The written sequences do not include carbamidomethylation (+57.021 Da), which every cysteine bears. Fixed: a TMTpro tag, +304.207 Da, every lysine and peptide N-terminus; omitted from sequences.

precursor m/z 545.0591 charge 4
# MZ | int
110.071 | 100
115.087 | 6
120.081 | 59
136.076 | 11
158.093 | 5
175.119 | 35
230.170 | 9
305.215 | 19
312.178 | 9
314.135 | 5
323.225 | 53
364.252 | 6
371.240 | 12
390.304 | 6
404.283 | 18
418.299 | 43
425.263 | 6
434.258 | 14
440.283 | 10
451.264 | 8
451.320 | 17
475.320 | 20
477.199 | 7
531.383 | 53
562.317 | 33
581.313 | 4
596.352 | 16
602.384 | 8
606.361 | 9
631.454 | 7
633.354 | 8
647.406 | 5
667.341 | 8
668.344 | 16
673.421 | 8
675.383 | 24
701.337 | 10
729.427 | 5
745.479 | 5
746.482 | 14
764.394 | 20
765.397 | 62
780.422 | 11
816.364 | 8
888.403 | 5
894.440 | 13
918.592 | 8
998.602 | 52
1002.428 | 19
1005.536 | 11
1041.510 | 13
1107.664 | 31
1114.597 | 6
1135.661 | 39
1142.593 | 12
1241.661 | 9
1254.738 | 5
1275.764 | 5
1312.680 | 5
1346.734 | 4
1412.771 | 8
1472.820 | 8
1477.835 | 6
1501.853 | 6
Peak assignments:
175.119,y1
371.240,y3
596.352,y5
434.258,y11³⁺
562.317,b2
633.354,b3
780.422,b4
1005.536,b6
1142.593,b7
1241.661,b8
158.093,y1-NH3
1114.597,a7
110.071,Imm-H
120.081,Imm-F
305.215,cleaved tag
Top hit: QEAFPQHVLVQPQPVR [0.95]
Molecular formula: C93[13C]7H158N26[15N]2O26
Calculated mass: 2176.2078 Da
Matched intensity: 33%
Cleavages seen: 10 of 15
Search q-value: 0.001
Taxon: Rattus norvegicus
Neutral mass: 2176.207 Da
Residues the ladder does not order: Q1-E2, L9-Q11, P12-Q13, P14-V15

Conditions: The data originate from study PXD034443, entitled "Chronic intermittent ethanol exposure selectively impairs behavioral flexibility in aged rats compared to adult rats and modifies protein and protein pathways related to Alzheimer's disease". Organism: Rattus norvegicus. Recorded for this sample: material: hippocampus; time: young adult (8 weeks old at start); tmt mix: ethanol gavage and water gavage rats; fraction: 2. The peptides come from proteins digested with trypsin. Instrument of acquisition: Q Exactive HF.